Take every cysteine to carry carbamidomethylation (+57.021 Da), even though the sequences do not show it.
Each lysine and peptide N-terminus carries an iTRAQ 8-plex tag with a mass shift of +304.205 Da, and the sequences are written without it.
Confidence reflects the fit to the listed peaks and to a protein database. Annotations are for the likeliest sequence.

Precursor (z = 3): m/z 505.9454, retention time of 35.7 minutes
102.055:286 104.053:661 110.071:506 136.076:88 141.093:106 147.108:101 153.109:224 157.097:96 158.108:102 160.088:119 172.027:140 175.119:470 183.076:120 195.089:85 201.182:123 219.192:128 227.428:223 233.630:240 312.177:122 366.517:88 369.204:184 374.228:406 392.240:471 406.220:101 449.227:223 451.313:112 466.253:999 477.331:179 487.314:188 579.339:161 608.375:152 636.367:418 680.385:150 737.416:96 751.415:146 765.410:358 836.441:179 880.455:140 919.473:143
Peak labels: 102.055 [immonium E], 104.053 [immonium M], 110.071 [immonium H], 175.119 [y1], 195.089 [internal-GH], 233.630 [y4++], 312.177 [y2], 369.204 [y3], 392.240 [b1], 449.227 [y4-NH3], 466.253 [y4], 477.331 [a2], 487.314 [b2-H2O], 579.339 [y5], 608.375 [a3], 636.367 [b3], 680.385 [y6], 737.416 [a4], 751.415 [y7], 765.410 [b4], 836.441 [b5], 880.455 [y8], 919.473 [b6-H2O]
Leading candidate: SLMEATLPGHR
Chance of being right: 0.99
PTMs: only the fixed ones
Molecular formula: C58[13C]7H110N19[15N]O19S
Precursor error: -2.5 ppm
Explained intensity: 74%
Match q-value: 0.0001
Neutral mass: 1514.814 Da
Residues whose order the peaks leave open: L2-M3

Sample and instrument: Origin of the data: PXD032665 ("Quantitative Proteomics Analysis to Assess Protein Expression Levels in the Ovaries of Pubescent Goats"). The sample comes from Capra hircus. Experimental condition: strain: Anhui white goat; material: ovary; itraq mix: prepubertal and pubertal ovaries. Proteolytic enzyme: trypsin. MS/MS acquired on Q Exactive HF.